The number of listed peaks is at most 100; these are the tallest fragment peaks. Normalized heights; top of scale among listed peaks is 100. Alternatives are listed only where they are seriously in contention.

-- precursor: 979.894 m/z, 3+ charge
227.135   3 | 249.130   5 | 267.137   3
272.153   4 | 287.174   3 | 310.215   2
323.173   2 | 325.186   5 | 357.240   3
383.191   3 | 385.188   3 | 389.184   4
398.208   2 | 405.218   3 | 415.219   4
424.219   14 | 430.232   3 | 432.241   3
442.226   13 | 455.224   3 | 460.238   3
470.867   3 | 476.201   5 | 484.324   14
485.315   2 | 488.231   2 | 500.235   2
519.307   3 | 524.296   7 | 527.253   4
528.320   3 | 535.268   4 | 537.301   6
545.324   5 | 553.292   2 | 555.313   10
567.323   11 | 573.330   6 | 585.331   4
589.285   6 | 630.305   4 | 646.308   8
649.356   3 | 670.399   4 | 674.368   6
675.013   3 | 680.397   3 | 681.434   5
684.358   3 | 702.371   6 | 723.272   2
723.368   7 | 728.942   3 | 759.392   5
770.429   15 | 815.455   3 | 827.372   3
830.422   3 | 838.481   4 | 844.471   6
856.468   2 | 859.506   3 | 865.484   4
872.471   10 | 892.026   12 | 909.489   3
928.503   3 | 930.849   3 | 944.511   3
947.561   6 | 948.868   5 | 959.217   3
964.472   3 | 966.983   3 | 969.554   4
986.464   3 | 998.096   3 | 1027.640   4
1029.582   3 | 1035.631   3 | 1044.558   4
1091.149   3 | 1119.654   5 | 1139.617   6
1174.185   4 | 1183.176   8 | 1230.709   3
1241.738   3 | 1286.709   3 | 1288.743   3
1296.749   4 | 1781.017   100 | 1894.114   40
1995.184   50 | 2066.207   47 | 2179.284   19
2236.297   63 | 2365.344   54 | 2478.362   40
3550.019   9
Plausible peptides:
  GTSTLIEGLATIPGVAQISTGTSIGKPVIR	90%
Modifications: none; Formula: C129H225N35O42; Monoisotopic mass: 2936.6546 Da; Measured neutral mass: 2936.660 Da; Stretches of unproven order: G1-L5, P13-A16, Q17-T20, G21-K26, P27-R30
Peak annotations:
- int PVI, 310.22
- int PGVA, 325.19
- int QIST, 430.23
- b5-H2O, 442.23
- b5, 460.24
- y4, 484.32
- b6-H2O, 555.31
- b6, 573.33
- a7, 674.37
- b7-H2O, 684.36
- b7, 702.37
- y14^2+, 728.94
- b8, 759.39
- b9, 872.47
- y19^2+, 947.56
- y20^2+, 998.10
- y10, 1027.64
- b11, 1044.56
- b12-H2O, 1139.62
- y24-H2O^2+, 1174.19
- y24^2+, 1183.18
- y25-H2O^2+, 1230.71
- y18, 1781.02
- y19, 1894.11
- y20, 1995.18
- y21, 2066.21
- y22, 2179.28
- y23, 2236.30
- y24, 2365.34

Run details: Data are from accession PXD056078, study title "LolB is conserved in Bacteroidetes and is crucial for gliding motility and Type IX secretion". This one is from Flavobacterium johnsoniae. The digesting enzyme was trypsin. The measurements were made on timsTOF Pro.